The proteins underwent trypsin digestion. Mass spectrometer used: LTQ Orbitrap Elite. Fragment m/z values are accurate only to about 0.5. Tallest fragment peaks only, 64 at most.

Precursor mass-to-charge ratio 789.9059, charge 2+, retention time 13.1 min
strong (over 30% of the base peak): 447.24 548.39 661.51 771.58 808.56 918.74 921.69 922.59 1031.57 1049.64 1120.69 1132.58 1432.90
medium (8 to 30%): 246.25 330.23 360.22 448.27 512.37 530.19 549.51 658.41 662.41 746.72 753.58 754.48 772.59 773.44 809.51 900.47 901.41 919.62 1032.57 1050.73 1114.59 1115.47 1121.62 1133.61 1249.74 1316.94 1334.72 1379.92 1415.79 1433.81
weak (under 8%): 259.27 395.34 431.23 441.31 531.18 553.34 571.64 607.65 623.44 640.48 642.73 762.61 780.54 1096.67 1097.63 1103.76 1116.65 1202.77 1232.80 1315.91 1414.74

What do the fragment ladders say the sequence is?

For the precursor at m/z 789.9059 in charge state 2+, the neutral mass is 1577.797 Da.

y ladder as read from the C-terminus, with water plus a proton (19.018) as the base:
y2 246.25: +227.23 = perhaps A + R, or K/Q + V, or L/I + N (order unknown)
y3 360.22: +113.97 = N
y4 447.24: +87.02 = S
y5 548.39: +101.15 = T
y6 661.51: +113.12 = L/I
y7 808.56: +147.05 = tentatively F, or M(+15.99)
y8 921.69: +113.13 = L/I
y9 1049.64: +127.95 = K/Q
y10 1120.69: +71.05 = A
y11 1249.74: +129.05 = E
End of the y ladder to MH+: 329.06 = an unresolved gap

b ions, from the N-terminus, starting at a proton (1.007):
b ion 330.23: +329.22 = an unresolved gap
b ion 530.19: +199.96 = perhaps A + E, or C + P, or L/I + S, or T + V (order unknown)
b ion 658.41: +128.22 = K/Q
b ion 771.58: +113.17 = L/I
b ion 918.74: +147.16 = tentatively F, or M(+15.99)
b ion 1031.57: +112.83 = L/I
b ion 1132.58: +101.01 = T
b ion 1432.90: +300.32 = perhaps H + Y, or N + W (order unknown)
Whole peptide (MH+, less water) minus the last b ion: 127.89 = K/Q

The complement of y 246.25 lies 99.34 from b 1432.90: V

That gives [gap 329.22]EA(K/Q)L[gap 147.16]LTSNV(K/Q); these steps do not settle the rest. Any L could be I.

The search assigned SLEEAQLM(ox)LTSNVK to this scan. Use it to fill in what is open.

329.22: SLE, 329.159 by calculation
147.16: M(ox), 147.035 by calculation
Peptide mass: 1577.797 Da (calculated).

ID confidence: high
Explained peaks: [(447.24, "y4"), (921.69, "y8"), (1132.58, "b10"), (548.39, "y5"), (808.56, "y7"), (1120.69, "y10"), (1031.57, "b9"), (661.51, "y6"), (1049.64, "y9"), (771.58, "b7"), (918.74, "b8"), (1432.90, "b13"), (658.41, "b6"), (530.19, "b5"), (1133.61, "b10 M+1"), (1032.57, "b9 M+1"), (772.59, "b7 M+1"), (1050.73, "y9 M+1"), (360.22, "y3"), (1114.59, "b10-H2O"), (1249.74, "y11"), (512.37, "b5-H2O"), (809.51, "y7 M+1"), (448.27, "y4 M+1"), (1121.62, "y10 M+1"), (549.51, "y5 M+1"), (330.23, "b3"), (746.72, "y13++"), (900.47, "b8-H2O"), (753.58, "b7-H2O"), (1115.47, "b10-H2O M+1"), (919.62, "b8 M+1"), (1433.81, "b13 M+1"), (246.25, "y2"), (662.41, "y6 M+1"), (1415.79, "b13-NH3"), (441.31, "b4-H2O"), (1232.80, "y11-NH3"), (1202.77, "b11-NH3"), (1414.74, "b13-H2O"), (531.18, "b5 M+1"), (1103.76, "y10-NH3"), (431.23, "a4"), (640.48, "b6-H2O")]